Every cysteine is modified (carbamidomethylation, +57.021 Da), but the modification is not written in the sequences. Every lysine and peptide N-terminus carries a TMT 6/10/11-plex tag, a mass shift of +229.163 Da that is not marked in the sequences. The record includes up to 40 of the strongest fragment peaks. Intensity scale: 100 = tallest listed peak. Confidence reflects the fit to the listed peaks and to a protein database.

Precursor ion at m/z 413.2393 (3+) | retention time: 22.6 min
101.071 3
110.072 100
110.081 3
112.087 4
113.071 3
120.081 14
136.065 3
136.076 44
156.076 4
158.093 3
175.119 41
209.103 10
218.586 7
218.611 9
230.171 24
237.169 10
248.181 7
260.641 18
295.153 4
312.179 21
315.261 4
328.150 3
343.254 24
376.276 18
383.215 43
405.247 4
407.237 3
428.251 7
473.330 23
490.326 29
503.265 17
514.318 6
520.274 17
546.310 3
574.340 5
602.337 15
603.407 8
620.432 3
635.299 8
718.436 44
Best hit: LFLDHAHR
Estimated probability: 99%
Mods: only the fixed ones; Chemical formula: C54[13C]4H89N16[15N]O13; Precursor error: +2.5 ppm; Matched intensity: 69%; Cleavages seen: 7 of 7; Protein: Stalled ribosome sensor GCN1 (Gcn1, F1LRI5); Protein positions: 549-556; Residues the ladder does not order: none
Fragment annotation:
H immonium: 110.072
b4: 718.436
y3: 383.215
y1: 175.119
b2: 490.326
whole tag: 230.171
b1: 343.254
y2: 312.179
y4 2+: 260.641
y4: 520.274
F immonium: 120.081
internal HA: 209.103
y5: 635.299
b3: 603.407
b5 2+: 428.251
R-NH3 immonium: 112.087
a1: 315.261
y2-NH3: 295.153
y1-NH3: 158.093
precursor-H2O 3+: 407.237

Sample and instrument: Material from Rattus norvegicus was analysed. Conditions of this sample: material: adenohypophysis; multiplexed conditions: negative control and GnRH (gonadorelin) treated. Proteins were digested with trypsin. Fragmentation was carried out by HCD, with Q Exactive HF as the instrument.